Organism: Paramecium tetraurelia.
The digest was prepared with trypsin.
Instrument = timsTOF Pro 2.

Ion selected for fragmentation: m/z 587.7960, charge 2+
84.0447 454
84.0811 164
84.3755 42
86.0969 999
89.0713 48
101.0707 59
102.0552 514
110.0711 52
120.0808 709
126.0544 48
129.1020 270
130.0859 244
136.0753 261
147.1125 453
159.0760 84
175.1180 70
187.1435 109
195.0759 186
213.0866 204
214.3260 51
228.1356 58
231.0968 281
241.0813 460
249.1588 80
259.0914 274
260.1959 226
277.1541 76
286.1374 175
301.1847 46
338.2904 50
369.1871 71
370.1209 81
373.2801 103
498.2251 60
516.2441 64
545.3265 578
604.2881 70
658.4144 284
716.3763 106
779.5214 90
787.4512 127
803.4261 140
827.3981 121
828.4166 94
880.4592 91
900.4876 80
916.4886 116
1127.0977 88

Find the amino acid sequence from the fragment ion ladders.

With a charge of 2+, the precursor at m/z 587.7960 amounts to 1173.577 Da as a neutral molecule.

y fragments, read from the C-terminus, starting with one water and one proton (19.018):
y1 147.1125: +128.0947 = K
y2 260.1959: +113.0834 = L/I
y3 373.2801: +113.0842 = L/I
y5 545.3265: +172.0464 = possibly D + G
y6 658.4144: +113.0879 = L/I
y7 787.4512: +129.0368 = E
y8 916.4886: +129.0374 = E
Step from the last y ion to MH+: 258.10 = perhaps E + E

These steps get as far as <gap 258.10>EEL<gap 172.0464>LLK, leaving the gaps open. Read L as L or I.

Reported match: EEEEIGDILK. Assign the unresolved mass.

258.10 Da is EE, whose residues add up to 258.085.
172.0464 Da is GD, whose residues add up to 172.048.
The whole peptide comes to 1173.576 Da, against 1173.577 measured.

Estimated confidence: high, 99%
Annotation: 147.1125 is y1, 260.1959 is y2, 373.2801 is y3, 545.3265 is y5, 658.4144 is y6, 787.4512 is y7, 916.4886 is y8, 259.0914 is b2, 129.1020 is y1-18, 130.0859 is y1-17, 241.0813 is b2-18, 370.1209 is b3-18, 102.0552 is a1, 231.0968 is a2, 286.1374 is IGD internal, 84.0447 is immonium E-18, 84.0811 is immonium K-17, 86.0969 is immonium L/I